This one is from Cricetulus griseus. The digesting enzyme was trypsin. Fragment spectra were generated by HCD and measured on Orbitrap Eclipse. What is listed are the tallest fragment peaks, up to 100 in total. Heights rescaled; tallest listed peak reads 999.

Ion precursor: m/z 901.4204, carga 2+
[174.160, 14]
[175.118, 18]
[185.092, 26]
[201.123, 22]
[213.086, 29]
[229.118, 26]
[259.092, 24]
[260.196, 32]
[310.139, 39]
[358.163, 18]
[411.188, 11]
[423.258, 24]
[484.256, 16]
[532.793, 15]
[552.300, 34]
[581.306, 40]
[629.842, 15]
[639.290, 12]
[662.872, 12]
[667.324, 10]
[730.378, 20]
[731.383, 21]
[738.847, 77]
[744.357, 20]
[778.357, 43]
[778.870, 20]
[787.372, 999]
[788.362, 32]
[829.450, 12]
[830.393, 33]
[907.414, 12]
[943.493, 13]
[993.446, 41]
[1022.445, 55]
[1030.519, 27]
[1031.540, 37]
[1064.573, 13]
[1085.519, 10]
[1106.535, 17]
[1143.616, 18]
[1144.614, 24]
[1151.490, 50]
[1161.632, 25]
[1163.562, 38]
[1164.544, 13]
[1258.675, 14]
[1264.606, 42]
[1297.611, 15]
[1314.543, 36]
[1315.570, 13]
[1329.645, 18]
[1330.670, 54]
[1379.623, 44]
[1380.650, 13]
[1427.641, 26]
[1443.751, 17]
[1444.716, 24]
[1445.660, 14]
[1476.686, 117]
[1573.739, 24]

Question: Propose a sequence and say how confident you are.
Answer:
1) IDPPDTGLYYDEYLK	90%

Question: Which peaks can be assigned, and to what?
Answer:
185.092: int. DP-CO
201.123: a2
213.086: int. DP
229.118: b2
260.196: y2
310.139: int. DPP
411.188: int. PPDT
423.258: y3
552.300: y4
667.324: y5
738.847: y12++
787.372: y13++
830.393: y6
993.446: y7
1106.535: y8
1163.562: y9
1264.606: y10
1476.686: y12
1573.739: y13
Probable second peptide in the scan: EEVLGELSNVEQAAGVR (2+, m/z 900.46): y1 175.118, b2 259.092, b3 358.163, y7 730.378, y8 829.450, y9 943.493, y10 1030.519, y11 1143.616